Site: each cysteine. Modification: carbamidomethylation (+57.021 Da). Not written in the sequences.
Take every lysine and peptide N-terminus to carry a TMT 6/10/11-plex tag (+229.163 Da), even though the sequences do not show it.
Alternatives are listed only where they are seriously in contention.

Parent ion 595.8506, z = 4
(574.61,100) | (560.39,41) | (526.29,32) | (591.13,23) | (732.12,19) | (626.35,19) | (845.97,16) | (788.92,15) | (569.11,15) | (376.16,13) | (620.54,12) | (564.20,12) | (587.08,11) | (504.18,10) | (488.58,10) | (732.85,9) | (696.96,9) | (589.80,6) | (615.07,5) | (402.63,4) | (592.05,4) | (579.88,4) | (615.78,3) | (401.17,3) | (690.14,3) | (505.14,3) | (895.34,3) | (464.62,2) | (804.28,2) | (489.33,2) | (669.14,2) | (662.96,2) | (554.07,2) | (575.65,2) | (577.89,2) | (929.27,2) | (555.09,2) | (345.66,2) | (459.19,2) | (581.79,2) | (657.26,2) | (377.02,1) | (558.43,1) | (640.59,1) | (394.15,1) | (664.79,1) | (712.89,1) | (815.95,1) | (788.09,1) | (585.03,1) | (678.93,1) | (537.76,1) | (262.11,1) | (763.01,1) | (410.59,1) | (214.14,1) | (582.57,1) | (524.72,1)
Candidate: KVDGSVNAYAINVSQK
Certainty: near certain
Close rivals: none
Cleavages seen: 11 of 15; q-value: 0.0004; Source protein: U4/U6.U5 small nuclear ribonucleoprotein 27 kDa protein (Snrnp27, Q8K194); Protein positions: 119-134; Protein's organism: Mus musculus; Measured neutral mass: 2379.373 Da
Assignments: 376.16 is y1, 504.18 is y2, 591.13 is y3, 690.14 is y4, 804.28 is y5, 402.63 is y5++, 587.08 is b1, 401.17 is b3++, 579.88 is b7++, 615.07 is b8++, 696.96 is b9++, 732.12 is b10++, 788.92 is b11++, 845.97 is b12++, 895.34 is b13++, 377.02 is y1 13C, 505.14 is y2 13C, 592.05 is y3 13C

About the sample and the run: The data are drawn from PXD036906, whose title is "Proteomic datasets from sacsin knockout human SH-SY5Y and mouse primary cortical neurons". Sample: Mus musculus. Protein digestion was performed with trypsin. Fragment ions were generated by CID. Fragment m/z values are accurate only to about 0.5.